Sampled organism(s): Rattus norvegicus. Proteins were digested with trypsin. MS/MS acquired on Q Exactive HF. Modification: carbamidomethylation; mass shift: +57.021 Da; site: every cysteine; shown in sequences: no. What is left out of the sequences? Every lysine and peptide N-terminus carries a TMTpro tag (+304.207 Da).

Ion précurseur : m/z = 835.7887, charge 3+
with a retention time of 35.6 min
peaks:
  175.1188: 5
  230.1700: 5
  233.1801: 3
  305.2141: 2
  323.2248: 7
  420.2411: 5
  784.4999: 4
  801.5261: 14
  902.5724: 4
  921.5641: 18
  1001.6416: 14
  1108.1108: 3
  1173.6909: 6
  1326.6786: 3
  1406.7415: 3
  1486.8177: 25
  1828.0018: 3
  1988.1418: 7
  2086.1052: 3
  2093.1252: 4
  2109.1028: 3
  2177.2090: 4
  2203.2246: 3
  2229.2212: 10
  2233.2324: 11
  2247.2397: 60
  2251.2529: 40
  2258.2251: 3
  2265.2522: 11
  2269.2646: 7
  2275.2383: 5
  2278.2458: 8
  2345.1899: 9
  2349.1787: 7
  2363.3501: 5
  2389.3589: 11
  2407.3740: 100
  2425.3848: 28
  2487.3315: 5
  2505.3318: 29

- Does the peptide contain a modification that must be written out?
  Yep: phosphorylation on S3.

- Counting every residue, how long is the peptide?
  A total of 14 residues.

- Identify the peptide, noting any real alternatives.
  DKS[Phospho]PSEGDVTPPKR 0.99

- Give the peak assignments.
  1486.8177 [y11], 921.5641 [b3-H3PO4], 1001.6416 [y6], 801.5261 [y4], 1988.1418 [y13-H3PO4], 1173.6909 [y8], 175.1188 [y1], 420.2411 [b1], 902.5724 [y5], 784.4999 [y4-NH3], 1406.7415 [b8-H3PO4], 2086.1052 [y13], 305.2141 [intact tag]

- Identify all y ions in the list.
  y1, y4, y5, y6, y8, y11 and y13.

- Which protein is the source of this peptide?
  CRACD like (Cracdl, A0A8I6AQQ3), residues 574 to 587 (other genes whose proteins hold it: 1).

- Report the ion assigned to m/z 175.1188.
  The signal at m/z 175.1188 is annotated y1: the last residue (R), charge 1+.

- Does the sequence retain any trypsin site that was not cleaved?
  2; cleavage was missed after K2 and K13.